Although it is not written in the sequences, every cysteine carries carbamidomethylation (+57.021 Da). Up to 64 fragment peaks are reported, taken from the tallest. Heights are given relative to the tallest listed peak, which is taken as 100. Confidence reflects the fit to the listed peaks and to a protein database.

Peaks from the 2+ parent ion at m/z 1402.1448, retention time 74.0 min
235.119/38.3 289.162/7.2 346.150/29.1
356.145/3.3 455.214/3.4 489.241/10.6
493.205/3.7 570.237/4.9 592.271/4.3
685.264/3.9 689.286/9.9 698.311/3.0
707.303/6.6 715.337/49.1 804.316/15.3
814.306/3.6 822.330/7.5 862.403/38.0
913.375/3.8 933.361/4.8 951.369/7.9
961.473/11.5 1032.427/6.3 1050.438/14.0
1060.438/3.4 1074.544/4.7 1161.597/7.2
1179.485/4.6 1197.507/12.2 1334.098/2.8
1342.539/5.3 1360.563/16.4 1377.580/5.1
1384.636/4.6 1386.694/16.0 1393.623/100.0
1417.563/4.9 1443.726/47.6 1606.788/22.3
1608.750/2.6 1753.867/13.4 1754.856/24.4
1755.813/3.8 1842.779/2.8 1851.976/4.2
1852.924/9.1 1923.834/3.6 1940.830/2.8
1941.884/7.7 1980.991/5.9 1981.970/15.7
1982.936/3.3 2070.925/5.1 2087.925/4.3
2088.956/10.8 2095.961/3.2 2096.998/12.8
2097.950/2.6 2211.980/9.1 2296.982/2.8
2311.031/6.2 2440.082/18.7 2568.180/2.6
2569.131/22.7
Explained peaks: 289.162 = y2 | 489.241 = y4 | 715.337 = y6 | 862.403 = y7 | 961.473 = y8 | 1074.544 = y9 | 1161.597 = y10 | 1386.694 = y12 | 1443.726 = y13 | 1606.788 = y14 | 1753.867 = y15 | 1852.924 = y16 | 1981.970 = y17 | 2096.998 = y18 | 2569.131 = y22 | 235.119 = b2 | 493.205 = b4 | 592.271 = b5 | 707.303 = b6 | 822.330 = b7 | 951.369 = b8 | 1050.438 = b9 | 1197.507 = b10 | 1360.563 = b11 | 1941.884 = b17 | 2088.956 = b18 | 698.311 = y6-17 | 346.150 = b3-18 | 689.286 = b6-18 | 804.316 = b7-18 | 933.361 = b8-18 | 1032.427 = b9-18 | 1179.485 = b10-18 | 1342.539 = b11-18 | 2070.925 = b18-18 | 1393.623 = prec-17^2 | 356.145 = int. PEE | 455.214 = int. PEEV | 570.237 = int. PEEVD | 685.264 = int. PEEVDD | 1754.856 = y15 13C
Top hit: HPEEVDDEVFYGPQSLVFPEAENR 99%
Modifications: none
Chemical formula: C125H179N31O43
Calculated mass: 2802.2773 Da
Precursor error: -0.8 ppm
Explained intensity: 86%
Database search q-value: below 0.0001
Source protein: Ornithine carbamoyltransferase, mitochondrial (SMACR_02389, A0A8S8ZQK0)
Observed mass: 2802.275 Da

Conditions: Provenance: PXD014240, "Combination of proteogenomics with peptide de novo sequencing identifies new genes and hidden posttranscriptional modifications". Sample species: Sordaria macrospora. Sample details: strain: R19027 (wild type); genotype: wild type; genome: PRJNA391581; material: mycelium; time: 7 days; medium: BMM liquid medium; method: trypsin digestion, pH 8. enzyme=trypsin.